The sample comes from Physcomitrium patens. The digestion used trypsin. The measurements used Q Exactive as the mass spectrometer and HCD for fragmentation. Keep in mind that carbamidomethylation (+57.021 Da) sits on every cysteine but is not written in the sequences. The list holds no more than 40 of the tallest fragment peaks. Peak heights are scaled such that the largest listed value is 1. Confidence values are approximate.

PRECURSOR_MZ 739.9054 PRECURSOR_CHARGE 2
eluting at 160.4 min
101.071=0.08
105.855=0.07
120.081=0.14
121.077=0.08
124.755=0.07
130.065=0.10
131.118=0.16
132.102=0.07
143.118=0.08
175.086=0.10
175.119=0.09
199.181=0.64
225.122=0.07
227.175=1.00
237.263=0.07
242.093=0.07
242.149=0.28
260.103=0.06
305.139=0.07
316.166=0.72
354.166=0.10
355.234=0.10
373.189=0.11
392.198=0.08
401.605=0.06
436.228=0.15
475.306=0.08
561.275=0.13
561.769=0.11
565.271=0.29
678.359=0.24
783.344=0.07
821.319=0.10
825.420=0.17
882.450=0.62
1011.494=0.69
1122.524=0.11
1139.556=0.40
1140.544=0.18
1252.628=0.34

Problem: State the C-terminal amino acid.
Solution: R, that is, arginine.

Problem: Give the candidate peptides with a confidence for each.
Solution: {"ILLQEGFIENFR": "firm"}

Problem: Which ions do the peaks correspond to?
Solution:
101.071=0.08 immonium Q
105.855=0.07 unassigned
120.081=0.14 immonium F
121.077=0.08 unassigned
124.755=0.07 unassigned
130.065=0.10 unassigned
131.118=0.16 unassigned
132.102=0.07 unassigned
143.118=0.08 unassigned
175.086=0.10 unassigned
175.119=0.09 y1+
199.181=0.64 a2+
225.122=0.07 unassigned
227.175=1.00 b2+
237.263=0.07 unassigned
242.093=0.07 unassigned
242.149=0.28 internal LQ
260.103=0.06 unassigned
305.139=0.07 unassigned
316.166=0.72 unassigned
354.166=0.10 unassigned
355.234=0.10 internal LLQ
373.189=0.11 unassigned
392.198=0.08 unassigned
401.605=0.06 unassigned
436.228=0.15 y3+
475.306=0.08 unassigned
561.275=0.13 y9-H2O++
561.769=0.11 y9-NH3++
565.271=0.29 y4+
678.359=0.24 y5+
783.344=0.07 unassigned
821.319=0.10 unassigned
825.420=0.17 y6+
882.450=0.62 y7+
1011.494=0.69 y8+
1122.524=0.11 y9-NH3+
1139.556=0.40 y9+
1140.544=0.18 unassigned
1252.628=0.34 y10+

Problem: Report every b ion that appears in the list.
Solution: b2.